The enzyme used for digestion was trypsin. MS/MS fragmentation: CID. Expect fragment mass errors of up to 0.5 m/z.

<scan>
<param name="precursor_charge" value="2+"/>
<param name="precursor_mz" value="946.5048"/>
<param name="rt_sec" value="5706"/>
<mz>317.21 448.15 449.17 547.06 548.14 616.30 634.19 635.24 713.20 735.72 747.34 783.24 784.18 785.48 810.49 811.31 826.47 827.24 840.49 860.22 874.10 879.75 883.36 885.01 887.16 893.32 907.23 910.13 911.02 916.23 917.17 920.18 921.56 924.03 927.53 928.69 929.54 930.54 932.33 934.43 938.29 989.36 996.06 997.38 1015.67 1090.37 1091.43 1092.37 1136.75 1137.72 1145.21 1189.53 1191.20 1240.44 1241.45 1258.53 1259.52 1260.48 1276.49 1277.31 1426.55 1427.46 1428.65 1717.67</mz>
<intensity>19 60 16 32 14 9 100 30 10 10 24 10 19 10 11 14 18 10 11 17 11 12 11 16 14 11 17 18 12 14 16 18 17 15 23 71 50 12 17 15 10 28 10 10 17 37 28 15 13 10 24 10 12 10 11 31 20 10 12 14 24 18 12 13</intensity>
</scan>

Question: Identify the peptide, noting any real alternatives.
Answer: AALSAMASVTEILSVMAAR (99%)

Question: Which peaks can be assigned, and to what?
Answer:
- 317.21: y3+
- 448.15: y4+
- 449.17: y4+ M+1
- 547.06: y5+
- 548.14: y5+ M+1
- 616.30: b7+
- 634.19: y6+
- 635.24: y6+ M+1
- 747.34: y7+
- 784.18: b9-H2O+
- 860.22: y8+
- 989.36: y9+
- 1090.37: y10+
- 1091.43: y10+ M+1
- 1189.53: y11+
- 1240.44: b13-H2O+
- 1258.53: b13+
- 1259.52: b13+ M+1
- 1276.49: y12+
- 1426.55: b15-H2O+
- 1427.46: b15-H2O+ M+1
- 1717.67: b18+

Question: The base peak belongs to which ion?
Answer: That peak, m/z 634.19, is y6+: the last 6 residues (SVMAAR), charge 1+.

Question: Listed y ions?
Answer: y3, y4, y5, y6, y7, y8, y9, y10, y11 and y12.

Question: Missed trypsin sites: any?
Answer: The peptide contains none.